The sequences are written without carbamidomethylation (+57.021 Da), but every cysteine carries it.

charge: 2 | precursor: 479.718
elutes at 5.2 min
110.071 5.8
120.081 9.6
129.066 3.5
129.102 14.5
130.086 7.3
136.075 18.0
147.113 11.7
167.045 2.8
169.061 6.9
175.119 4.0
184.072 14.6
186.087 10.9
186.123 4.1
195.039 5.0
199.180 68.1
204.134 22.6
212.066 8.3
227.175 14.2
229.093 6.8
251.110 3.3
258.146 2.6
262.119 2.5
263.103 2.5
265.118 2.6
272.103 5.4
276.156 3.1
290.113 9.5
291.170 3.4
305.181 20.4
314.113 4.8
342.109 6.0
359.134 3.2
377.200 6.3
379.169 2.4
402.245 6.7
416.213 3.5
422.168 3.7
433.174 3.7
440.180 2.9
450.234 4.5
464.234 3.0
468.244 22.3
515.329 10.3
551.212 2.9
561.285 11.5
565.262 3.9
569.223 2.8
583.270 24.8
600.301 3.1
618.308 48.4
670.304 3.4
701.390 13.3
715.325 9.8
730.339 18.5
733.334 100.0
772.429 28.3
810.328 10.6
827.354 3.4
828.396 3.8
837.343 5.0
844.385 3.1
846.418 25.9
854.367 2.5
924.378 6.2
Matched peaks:
y1 147.113
y2 204.134
y3 305.181
y4 468.244
y5 583.270
y6 730.339
y7 844.385
b2 229.093
y1-H2O 129.102
y1-NH3 130.086
y2-H2O 186.123
y4-H2O 450.234
y5-H2O 565.262
y7-NH3 827.354
b2-NH3 212.066
b3-NH3 359.134
F immonium 120.081
Y immonium 136.075
Sequence: NNFDYTGK
Confidence: 99%
Calculated monoisotopic mass: 957.4192 Da
Intensity explained: 29%
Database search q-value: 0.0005
Probable co-eluting peptide: GQAGELAVGR, charge 2, m/z 479.26; its peaks: y1 175.119, b2 186.087, y4 402.245, y5 515.329, y7 701.390, y8 772.429

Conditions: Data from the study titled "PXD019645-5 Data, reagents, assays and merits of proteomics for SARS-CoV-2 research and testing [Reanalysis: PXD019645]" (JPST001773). The protein sample was treated with trypsin for digestion. Note that the instrument was Orbitrap Fusion Lumos.